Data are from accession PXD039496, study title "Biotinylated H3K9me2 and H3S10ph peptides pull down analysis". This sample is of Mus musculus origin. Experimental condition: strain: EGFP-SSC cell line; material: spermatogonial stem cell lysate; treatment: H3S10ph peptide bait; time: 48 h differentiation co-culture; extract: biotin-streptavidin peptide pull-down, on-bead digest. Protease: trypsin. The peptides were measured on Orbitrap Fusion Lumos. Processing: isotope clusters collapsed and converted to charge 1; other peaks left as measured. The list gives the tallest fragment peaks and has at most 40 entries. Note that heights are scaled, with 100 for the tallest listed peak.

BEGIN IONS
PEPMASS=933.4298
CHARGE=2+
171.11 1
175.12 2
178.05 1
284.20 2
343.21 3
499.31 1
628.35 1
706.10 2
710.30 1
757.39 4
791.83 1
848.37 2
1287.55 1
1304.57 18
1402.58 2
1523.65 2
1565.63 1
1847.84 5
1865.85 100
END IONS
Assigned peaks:
175.12  y1 +R
343.21  y3 +PA
499.31  y4 +R
628.35  y5 +E
757.39  y6 +E
1304.57  y11
710.30  y12²⁺ +D
791.83  y13²⁺ +Y
848.37  y14²⁺ +L
171.11  b2 +GL
284.20  b3 +L
1523.65  b13
1287.55  y11-NH3
1402.58  y12-NH3
1565.63  y13-NH3
1865.85  p
Assignment: GLLYDSSEEDEERPAR
Certainty: confident, 99%
Alternative assignments: none
Modified residues: none
Theoretical neutral mass: 1864.8439 Da
Precursor mass error: +0.6 ppm
Explained intensity: 95%
Backbone bonds with an ion: 9 of 15
Species: Mus musculus
Precursor neutral mass: 1864.845 Da